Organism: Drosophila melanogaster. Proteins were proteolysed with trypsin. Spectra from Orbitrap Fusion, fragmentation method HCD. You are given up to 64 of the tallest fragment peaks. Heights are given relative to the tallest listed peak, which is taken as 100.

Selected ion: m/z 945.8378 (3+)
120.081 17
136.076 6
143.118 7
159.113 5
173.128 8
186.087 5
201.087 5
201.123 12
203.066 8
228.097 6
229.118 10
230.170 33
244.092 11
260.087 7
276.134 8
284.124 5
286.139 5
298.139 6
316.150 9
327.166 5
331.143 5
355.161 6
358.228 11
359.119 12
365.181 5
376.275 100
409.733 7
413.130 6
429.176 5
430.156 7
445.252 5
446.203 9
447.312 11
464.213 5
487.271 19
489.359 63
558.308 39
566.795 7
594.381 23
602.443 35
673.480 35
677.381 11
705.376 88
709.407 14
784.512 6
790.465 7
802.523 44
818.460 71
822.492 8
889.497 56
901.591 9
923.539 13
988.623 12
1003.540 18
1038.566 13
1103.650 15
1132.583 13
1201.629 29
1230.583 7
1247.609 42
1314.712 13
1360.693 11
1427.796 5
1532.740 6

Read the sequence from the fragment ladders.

The 3+ precursor at m/z 945.8378 corresponds to a neutral mass of 2834.492 Da.

y ladder as read from the C-terminus, with water plus a proton (19.018) as the base:
y1 376.275: +357.257 = K(+229.16)
y2 489.359: +113.084 = L/I
y3 602.443: +113.084 = L/I
y4 673.480: +71.037 = A
y5 802.523: +129.043 = E
y6 901.591: +99.068 = V
y7 988.623: +87.032 = S
y8 1103.650: +115.027 = D
MH+ - last y ion: 1731.85 = a gap that this step does not resolve

b series, N-terminal residue first, counted from a proton (1.007):
b1 358.228: +357.221 = Q with the terminal +229.16
b2 487.271: +129.043 = E
b3 558.308: +71.037 = A
b4 705.376: +147.068 = F
b5 818.460: +113.084 = L/I
b6 889.497: +71.037 = A
b7 1003.540: +114.043 = N
b8 1132.583: +129.043 = E
b9 1247.609: +115.026 = D
b10 1360.693: +113.084 = L/I
b12 1532.740: +172.047 = a gap (could be D + G, in either order)

Between the cleavages of b 1532.740 and y 1103.650, by the precursor mass: 200.12 = a gap (could be L/I + S, or T + V, in either order)

Combined: [TMT6plex]-QEAFLANEDL[gap 172.047][gap 200.12]DSVEALLK[TMT6plex]. These steps give only the mass of each gap. Any L could be I.

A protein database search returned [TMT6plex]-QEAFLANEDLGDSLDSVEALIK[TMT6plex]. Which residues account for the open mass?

172.047 Da is GD, whose residues add up to 172.048.
200.12 Da is SL, whose residues add up to 200.116.
Peptide mass: 2834.496 Da (calculated).

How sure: confident, 99%
Fragment matches:
376.275	y1
489.359	y2
602.443	y3
673.480	y4
802.523	y5
901.591	y6
988.623	y7
1103.650	y8
358.228	b1
487.271	b2
558.308	b3
705.376	b4
818.460	b5
889.497	b6
1003.540	b7
1132.583	b8
1247.609	b9
1360.693	b10
1532.740	b12
784.512	y5-H2O
1230.583	b9-NH3
677.381	a4
790.465	a5
173.128	int(SL-CO)
186.087	int(AN)
201.087	int(EA)
201.123	int(SL)
203.066	int(DS)
229.118	int(DL)
244.092	int(NE)
260.087	int(GDS)
286.139	int(DLG)
298.139	int(DSL-H2O)
316.150	int(DSL)
359.119	int(NED)
430.156	int(ANED)
120.081	imm. F
230.170	whole tag